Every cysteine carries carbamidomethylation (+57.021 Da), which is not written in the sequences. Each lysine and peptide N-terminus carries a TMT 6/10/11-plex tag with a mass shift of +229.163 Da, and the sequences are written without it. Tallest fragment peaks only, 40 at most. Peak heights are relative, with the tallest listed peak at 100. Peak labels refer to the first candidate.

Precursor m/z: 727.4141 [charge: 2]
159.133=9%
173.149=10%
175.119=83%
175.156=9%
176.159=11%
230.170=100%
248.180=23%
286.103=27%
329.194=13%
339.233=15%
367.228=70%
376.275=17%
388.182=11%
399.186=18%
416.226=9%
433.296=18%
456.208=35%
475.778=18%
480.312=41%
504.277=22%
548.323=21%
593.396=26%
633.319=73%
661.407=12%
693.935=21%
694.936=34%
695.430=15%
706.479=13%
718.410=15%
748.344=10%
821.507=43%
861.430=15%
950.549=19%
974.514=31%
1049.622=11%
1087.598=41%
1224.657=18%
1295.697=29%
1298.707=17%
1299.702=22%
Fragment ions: 230.170 cleaved tag; 175.119 y1; 633.319 y5; 367.228 b1; 821.507 b5; 480.312 b2; 1087.598 y9; 974.514 y8; 593.396 b3; 504.277 y4; 950.549 b6; 475.778 b6^2; 339.233 a1; 718.410 p-H2O^2; 861.430 y7; 706.479 b4; 388.182 y3-NH3; 1049.622 b7; 748.344 y6
Interpretation: HLLLDEVTER (secure)
PTMs: only the fixed ones
Formula: C61[13C]4H109N16[15N]O20
Mass error: -0.2 ppm
Source protein: DNA mismatch repair protein MutS (mutS, A0A6P1ZJL9)
Taxon: Oceanidesulfovibrio marinus
Measured neutral mass: 1452.814 Da
Residues the ladder does not order: T8-E9

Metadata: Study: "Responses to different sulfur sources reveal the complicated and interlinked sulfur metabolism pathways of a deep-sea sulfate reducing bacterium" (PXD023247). Organism(s): Oceanidesulfovibrio marinus. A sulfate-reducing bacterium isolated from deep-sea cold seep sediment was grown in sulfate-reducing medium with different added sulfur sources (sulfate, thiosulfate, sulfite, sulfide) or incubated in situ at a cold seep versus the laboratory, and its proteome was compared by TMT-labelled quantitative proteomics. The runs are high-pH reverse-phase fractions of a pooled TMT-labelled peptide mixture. Recorded for this sample: run type: fraction series; strain: CS1; material: cells. The peptides result from digestion with trypsin. Fragment spectra were generated by HCD and measured on Q Exactive Plus.